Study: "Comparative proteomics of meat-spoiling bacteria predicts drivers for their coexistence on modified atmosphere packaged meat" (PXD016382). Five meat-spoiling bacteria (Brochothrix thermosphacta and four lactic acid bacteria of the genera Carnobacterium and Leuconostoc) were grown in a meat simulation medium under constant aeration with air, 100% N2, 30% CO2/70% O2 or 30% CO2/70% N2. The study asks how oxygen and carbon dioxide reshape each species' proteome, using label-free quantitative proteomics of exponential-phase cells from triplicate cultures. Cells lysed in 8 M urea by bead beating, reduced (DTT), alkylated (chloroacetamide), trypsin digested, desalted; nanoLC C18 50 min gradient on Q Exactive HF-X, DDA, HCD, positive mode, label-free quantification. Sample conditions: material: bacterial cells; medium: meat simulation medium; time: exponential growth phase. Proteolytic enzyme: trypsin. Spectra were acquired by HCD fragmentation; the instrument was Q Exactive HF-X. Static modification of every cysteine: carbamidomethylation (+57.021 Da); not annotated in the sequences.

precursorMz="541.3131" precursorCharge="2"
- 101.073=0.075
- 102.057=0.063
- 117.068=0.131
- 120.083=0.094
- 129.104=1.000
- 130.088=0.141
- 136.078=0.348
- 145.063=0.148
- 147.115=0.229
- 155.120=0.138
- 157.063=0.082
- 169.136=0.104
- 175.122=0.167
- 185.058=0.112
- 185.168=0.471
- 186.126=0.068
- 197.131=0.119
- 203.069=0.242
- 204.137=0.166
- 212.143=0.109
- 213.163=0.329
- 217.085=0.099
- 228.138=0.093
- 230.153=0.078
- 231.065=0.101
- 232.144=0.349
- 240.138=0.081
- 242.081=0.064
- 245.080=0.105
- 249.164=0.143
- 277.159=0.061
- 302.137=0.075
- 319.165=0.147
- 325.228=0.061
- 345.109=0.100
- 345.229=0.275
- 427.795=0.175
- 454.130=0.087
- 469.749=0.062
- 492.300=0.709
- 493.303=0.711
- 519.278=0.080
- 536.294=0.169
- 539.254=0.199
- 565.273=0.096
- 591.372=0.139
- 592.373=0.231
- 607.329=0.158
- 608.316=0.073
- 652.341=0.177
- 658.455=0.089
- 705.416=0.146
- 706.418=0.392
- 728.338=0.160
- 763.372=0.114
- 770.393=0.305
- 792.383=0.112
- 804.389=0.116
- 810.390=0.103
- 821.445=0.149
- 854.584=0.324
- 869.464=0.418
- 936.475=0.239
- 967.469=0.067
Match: VIVYAPTYR, probability 0.98
Molecular formula: C52H80N12O13
Precursor error: +13.7 ppm
Share of listed intensity explained: 20%
Cleavages seen: 5 of 8
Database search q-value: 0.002
Fragment ions:
m/z 175.12: y1
m/z 536.29: y4
m/z 607.33: y5
m/z 770.39: y6
m/z 869.46: y7
m/z 213.16: b2
m/z 185.17: a2
m/z 136.08: imm(Y)